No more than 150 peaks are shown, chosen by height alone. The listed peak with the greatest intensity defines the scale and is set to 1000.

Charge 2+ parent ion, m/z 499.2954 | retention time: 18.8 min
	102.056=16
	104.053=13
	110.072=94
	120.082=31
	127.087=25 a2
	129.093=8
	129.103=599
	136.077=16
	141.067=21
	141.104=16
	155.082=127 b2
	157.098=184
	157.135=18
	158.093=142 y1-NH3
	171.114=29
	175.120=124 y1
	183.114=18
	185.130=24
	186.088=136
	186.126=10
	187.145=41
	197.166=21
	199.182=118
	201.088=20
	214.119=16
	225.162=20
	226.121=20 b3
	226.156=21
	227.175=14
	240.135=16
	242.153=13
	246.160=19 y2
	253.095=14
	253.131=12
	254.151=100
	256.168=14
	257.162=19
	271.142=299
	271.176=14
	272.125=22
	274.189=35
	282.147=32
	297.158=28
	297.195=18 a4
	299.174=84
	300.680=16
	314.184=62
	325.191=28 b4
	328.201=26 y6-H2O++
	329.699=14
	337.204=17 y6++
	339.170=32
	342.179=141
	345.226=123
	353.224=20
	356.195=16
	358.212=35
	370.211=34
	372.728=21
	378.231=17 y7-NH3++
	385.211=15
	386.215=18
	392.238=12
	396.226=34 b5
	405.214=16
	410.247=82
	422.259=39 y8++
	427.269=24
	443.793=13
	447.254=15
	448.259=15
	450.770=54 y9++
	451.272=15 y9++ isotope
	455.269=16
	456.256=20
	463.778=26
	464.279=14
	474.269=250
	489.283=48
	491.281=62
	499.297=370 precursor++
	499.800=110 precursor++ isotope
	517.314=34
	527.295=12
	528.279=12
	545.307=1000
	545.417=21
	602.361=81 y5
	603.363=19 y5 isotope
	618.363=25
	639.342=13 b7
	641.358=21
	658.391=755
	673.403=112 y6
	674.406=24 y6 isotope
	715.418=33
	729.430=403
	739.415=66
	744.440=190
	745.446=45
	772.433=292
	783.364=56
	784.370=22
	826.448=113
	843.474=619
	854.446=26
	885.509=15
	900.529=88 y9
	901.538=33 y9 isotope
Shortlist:
1. PGAVADKLAR (80%)
Precursor neutral mass: 996.576 Da

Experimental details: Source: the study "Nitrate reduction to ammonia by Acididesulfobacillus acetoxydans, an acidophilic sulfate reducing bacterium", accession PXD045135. The sample is from Acididesulfobacillus acetoxydans. Cells sonicated, proteins reduced, alkylated, captured by protein aggregation capture, trypsin digested, C8 cleanup; nanoLC EASY-nLC1000 C18 50 min gradient, Orbitrap Exploris 480 DDA, MaxQuant LFQ. Sample conditions: strain: DSM 29876; material: cells; medium: anoxic basal medium with glycerol and yeast extract; time: mid-exponential phase; treatment: sulfate as electron acceptor (20 mM sulfate). Cleaved with trypsin. Acquired on Orbitrap Exploris 480 with HCD.